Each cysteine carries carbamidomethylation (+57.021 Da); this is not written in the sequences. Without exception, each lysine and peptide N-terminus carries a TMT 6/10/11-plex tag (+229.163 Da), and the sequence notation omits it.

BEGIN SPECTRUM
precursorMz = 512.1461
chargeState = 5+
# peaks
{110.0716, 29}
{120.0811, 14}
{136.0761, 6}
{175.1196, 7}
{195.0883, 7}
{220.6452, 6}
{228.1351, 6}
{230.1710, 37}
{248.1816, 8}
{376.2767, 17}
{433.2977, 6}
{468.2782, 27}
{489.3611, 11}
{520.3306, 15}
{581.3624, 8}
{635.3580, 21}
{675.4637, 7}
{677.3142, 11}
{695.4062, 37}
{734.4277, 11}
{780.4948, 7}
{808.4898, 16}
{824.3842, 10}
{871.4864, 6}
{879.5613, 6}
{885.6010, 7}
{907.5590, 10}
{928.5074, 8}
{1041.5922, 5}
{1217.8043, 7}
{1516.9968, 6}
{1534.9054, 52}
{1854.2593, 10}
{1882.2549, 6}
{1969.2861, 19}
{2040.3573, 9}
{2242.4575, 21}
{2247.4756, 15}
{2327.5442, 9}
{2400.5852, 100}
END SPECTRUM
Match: KAAMKPKPLSVLK (90%)
Modified residues: only the fixed ones; Monoisotopic mass: 2555.6939 Da; Backbone bonds with an ion: 6 of 12; Taxon: Homo sapiens; Neutral mass: 2555.694 Da; Residues whose order the peaks leave open: K1-K5, P6-K7, P8-L9
Fragment assignments: 376.2767 y1, 489.3611 y2, 675.4637 y4, 885.6010 y6, 1217.8043 b5, 1882.2549 b9, 1969.2861 b10, 1854.2593 a9, 230.1710 whole tag

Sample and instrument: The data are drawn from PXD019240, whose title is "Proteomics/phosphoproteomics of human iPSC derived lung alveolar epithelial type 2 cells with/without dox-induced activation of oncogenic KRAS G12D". Organism(s): Homo sapiens. Sample details: strain: iPSC line with NKX2-1 GFP and SFTPC tdTomato reporters; material: iPSC-derived alveolar epithelial type 2 cells; genotype: doxycycline-inducible KRAS G12D in AAVS1; extract: whole proteome; tmt mix: doxycycline vs vehicle. Enzyme: trypsin. The mass spectrometer was Q Exactive HF-X. Processing: isotope clusters collapsed and converted to charge 1; other peaks left as measured.